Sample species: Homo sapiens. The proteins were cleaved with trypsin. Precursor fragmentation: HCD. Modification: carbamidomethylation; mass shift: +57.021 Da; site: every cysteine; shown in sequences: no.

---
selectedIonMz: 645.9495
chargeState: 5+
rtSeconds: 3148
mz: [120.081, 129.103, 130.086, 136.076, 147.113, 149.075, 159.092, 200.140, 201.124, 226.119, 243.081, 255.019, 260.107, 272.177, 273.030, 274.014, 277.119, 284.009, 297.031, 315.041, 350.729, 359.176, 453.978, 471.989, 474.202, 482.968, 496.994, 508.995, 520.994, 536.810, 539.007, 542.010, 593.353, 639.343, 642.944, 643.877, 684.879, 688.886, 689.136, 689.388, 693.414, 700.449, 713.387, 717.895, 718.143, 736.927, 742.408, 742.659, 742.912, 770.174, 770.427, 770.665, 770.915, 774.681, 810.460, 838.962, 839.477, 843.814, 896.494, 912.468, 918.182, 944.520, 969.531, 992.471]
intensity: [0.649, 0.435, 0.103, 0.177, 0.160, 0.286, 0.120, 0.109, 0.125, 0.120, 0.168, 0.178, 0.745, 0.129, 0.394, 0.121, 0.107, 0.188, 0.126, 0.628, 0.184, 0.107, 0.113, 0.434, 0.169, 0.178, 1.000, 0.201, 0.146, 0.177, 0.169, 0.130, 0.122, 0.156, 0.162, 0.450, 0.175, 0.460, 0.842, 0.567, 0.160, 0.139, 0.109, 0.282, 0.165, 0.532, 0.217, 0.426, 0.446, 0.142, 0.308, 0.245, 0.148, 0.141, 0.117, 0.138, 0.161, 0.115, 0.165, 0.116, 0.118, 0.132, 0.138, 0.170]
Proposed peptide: MQVDPQKYKGIFNGFSVTLKEDGVRGLAK
Confidence: confident, 99%
Mods: none
Formula: C145H233N39O42S
Calculated monoisotopic mass: 3224.7016 Da
Matched intensity: 33%
Bonds covered: 13 of 28
From protein: Solute carrier family 25 member 3 (SLC25A3, Q00325)
Location: 93-121
Taxon: Homo sapiens
Observed mass: 3224.711 Da
Peak labels: 120.081 = imm. F, 129.103 = y1-H2O, 130.086 = y1-NH3, 136.076 = imm. Y, 147.113 = y1, 200.140 = y2-H2O, 201.124 = y2-NH3, 243.081 = b2-NH3, 260.107 = b2, 350.729 = y7(2+), 359.176 = b3, 474.202 = b4, 536.810 = y10(2+), 593.353 = y11(2+), 643.877 = y12(2+), 693.414 = y13(2+), 700.449 = y7, 736.927 = y14(2+), 810.460 = y15(2+), 918.182 = y25(3+), 944.520 = y9, 969.531 = y18(2+)